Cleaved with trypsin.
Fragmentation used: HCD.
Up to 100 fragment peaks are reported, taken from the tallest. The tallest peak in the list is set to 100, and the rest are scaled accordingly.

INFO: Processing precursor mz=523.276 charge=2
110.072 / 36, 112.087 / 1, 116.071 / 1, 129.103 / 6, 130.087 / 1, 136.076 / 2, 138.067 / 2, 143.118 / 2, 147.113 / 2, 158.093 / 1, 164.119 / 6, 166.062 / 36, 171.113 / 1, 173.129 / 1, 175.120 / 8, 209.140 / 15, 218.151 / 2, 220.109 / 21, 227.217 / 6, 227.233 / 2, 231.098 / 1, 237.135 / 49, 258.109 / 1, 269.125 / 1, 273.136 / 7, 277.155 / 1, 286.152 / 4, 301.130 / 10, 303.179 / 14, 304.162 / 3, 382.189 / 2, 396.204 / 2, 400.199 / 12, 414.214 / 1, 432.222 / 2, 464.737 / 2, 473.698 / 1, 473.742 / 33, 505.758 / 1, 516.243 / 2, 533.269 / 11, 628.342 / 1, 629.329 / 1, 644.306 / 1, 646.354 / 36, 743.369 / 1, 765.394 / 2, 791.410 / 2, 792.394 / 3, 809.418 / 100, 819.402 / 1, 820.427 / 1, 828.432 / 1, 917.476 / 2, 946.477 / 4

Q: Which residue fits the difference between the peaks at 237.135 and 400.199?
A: The residue mass of tyrosine (Y) is 163.063, which matches the gap of 163.064.

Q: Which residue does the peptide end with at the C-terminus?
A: Residue: arginine (R).

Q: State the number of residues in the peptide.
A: Residues: 8.

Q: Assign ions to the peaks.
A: y1+ +R at 175.12, y2+ +Q at 303.18, y3+ +E at 432.22, y4+ +T at 533.27, y5+ +L at 646.35, y6+ +Y at 809.42, y7+ +H at 946.48, y7++ at 473.74, b2+ +VH at 237.14, b3+ +Y at 400.20, b6+ +LTE at 743.37, y1-NH3+ at 158.09, y2-NH3+ at 286.15, y3-H2O+ at 414.21, y4-NH3+ at 516.24, y5-H2O+ at 628.34, y5-NH3+ at 629.33, y6-H2O+ at 791.41, y6-NH3+ at 792.39, y6-H2O++ at 396.20, y7-H2O++ at 464.74, b3-H2O+ at 382.19, a2+ at 209.14, int. TE at 231.10, int. EQ at 258.11, int. HY-CO at 273.14, int. YL at 277.16, int. HY at 301.13, Imm-H at 110.07, Imm-R-NH3 at 112.09, Imm-Y at 136.08

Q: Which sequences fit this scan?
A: VHYLTEQR
P(correct): 99%

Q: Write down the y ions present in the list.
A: y1, y2, y3, y4, y5, y6 and y7.

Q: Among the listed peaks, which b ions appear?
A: b2, b3 and b6.

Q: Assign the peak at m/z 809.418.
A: m/z 809.418 is labelled y6+, which refers to the last 6 residues (YLTEQR), charge 1+.